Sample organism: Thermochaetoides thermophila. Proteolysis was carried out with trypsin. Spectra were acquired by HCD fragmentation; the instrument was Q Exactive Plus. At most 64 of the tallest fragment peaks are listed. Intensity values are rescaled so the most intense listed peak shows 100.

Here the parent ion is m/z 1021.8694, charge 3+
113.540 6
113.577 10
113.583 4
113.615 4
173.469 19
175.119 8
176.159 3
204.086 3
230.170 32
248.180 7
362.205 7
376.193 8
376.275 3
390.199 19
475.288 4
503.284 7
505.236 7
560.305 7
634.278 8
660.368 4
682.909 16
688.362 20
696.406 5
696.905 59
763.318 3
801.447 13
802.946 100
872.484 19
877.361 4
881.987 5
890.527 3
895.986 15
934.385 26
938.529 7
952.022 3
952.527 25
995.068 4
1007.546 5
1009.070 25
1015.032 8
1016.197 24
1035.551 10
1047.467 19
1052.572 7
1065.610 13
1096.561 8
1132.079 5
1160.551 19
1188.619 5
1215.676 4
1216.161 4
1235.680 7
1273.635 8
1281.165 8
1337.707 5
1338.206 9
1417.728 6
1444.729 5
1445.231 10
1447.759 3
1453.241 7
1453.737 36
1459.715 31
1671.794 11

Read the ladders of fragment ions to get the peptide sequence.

At charge 3+, a precursor m/z of 1021.8694 gives a neutral mass of 3062.586 Da.

Reading the y ions from the C-terminus, with water plus a proton (19.018) as the start:
y1 175.119: +156.101 = R
y3 376.193: +201.074 = a gap that fits N + S (order open)
y4 505.236: +129.043 = E
y5 634.278: +129.042 = E
y6 763.318: +129.040 = E
y7 877.361: +114.043 = N
y8 934.385: +57.024 = G
y9 1047.467: +113.082 = L/I
y10 1160.551: +113.084 = L/I
y11 1273.635: +113.084 = L/I
y12 1459.715: +186.080 = W
y14 1671.794: +212.079 = a gap that fits D + P (order open)
End of the y ladder to MH+: 1391.80 = an unresolved gap

b ladder as read from the N-terminus, with a proton (1.007) as the base:
b1 390.199: +389.192 = C(+57.02) with the terminal +229.16
b2 503.284: +113.085 = L/I
b3 560.305: +57.021 = G
b4 688.362: +128.057 = Q
b5 801.447: +113.085 = L/I
b6 872.484: +71.037 = A
b7 1035.551: +163.067 = Y

b 1035.551 plus y 1671.794 differs from the neutral mass plus two protons by 357.26 = K(+229.16)

Partial sequence: [TMT6plex]-C[Carbamidomethyl]LGQLAYK[TMT6plex][212.079]WLLLGNEEE[201.074]R. Read L as L or I.

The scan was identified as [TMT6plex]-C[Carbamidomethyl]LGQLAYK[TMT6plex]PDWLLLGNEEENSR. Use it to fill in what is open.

- PD: calculated 212.080, observed 212.079
- NS: calculated 201.075, observed 201.074
The whole peptide comes to 3062.590 Da, against 3062.586 measured.

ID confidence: 0.99
Interpreted peaks: 802.946 = b10++ | 696.905 = b8++ | 230.170 = tag ion | 1459.715 = y12 | 934.385 = y8 | 1009.070 = b13++ | 952.527 = b12++ | 1016.197 = p-NH3+++ | 688.362 = b4 | 1047.467 = y9 | 390.199 = b1 | 1160.551 = y10 | 872.484 = b6 | 895.986 = b11++ | 801.447 = b5 | 1065.610 = b14++ | 1671.794 = y14 | 1035.551 = b7 | 1445.231 = b21++ | 1338.206 = y21++ 13C | 1096.561 = y16++ | 175.119 = y1 | 634.278 = y5 | 376.193 = y3 | 1273.635 = y11 | 1281.165 = y20++ | 1015.032 = y15++ | 503.284 = b2 | 560.305 = b3 | 505.236 = y4 | 362.205 = a1 | 1132.079 = y17++ | 1007.546 = a7 | 1337.707 = y21++ | 1188.619 = y18++ | 475.288 = a2 | 877.361 = y7 | 660.368 = a4 | 763.318 = y6